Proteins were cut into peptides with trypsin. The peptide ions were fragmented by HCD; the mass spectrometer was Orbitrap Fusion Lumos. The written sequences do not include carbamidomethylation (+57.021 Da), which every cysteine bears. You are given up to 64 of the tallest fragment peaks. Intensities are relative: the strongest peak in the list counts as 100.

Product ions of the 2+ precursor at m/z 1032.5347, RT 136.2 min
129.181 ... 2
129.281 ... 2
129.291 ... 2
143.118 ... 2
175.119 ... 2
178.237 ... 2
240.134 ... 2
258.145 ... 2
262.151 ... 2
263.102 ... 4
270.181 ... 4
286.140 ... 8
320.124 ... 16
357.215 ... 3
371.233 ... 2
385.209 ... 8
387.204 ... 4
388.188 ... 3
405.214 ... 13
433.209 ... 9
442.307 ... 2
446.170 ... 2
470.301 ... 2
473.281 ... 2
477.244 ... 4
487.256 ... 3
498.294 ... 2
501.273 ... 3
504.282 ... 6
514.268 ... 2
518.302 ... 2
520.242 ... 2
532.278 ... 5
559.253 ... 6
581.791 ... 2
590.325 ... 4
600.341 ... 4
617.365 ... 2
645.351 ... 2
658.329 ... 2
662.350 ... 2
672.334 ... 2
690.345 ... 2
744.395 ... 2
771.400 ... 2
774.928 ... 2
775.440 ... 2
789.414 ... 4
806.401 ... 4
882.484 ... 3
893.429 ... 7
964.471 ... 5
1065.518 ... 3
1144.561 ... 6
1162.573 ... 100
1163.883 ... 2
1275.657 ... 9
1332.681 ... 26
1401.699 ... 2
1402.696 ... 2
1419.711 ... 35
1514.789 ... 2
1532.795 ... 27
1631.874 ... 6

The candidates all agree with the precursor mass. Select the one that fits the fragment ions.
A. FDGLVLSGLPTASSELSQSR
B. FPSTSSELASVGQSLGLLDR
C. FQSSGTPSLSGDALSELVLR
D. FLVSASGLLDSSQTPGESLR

The answer is A. Tally of matched b and y ions: 20 for A, 4 for B, 1 for C and 6 for D.

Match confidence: near certain, 99%
Fragment ions: y(11) = 1162.57; y(14) = 1419.71; y(15) = 1532.80; y(13) = 1332.68; b(3) = 320.12; a(4) = 405.21; b(4) = 433.21; y(12) = 1275.66; int(DGL) = 286.14; int(DGLV) = 385.21; y(8) = 893.43; y(16) = 1631.87; y(11)-H2O = 1144.56; a(5) = 504.28; y(9) = 964.47; b(5) = 532.28; y(5) = 590.33; int(GLV) = 270.18; b(8) = 789.41; y(4) = 477.24; y(7) = 806.40; b(2) = 263.10; y(10) = 1065.52; int(VLSG) = 357.22; b(8)-H2O = 771.40; int(LSG) = 258.15; y(14)-NH3 = 1402.70; y(14)-H2O = 1401.70; b(5)-H2O = 514.27; y(2) = 262.15; y(1) = 175.12; int(LSGL) = 371.23; y(11) 2+ = 581.79; y(15)-H2O = 1514.79; int(LSG-H2O) = 240.13; y(13)-NH3 2+ = 658.33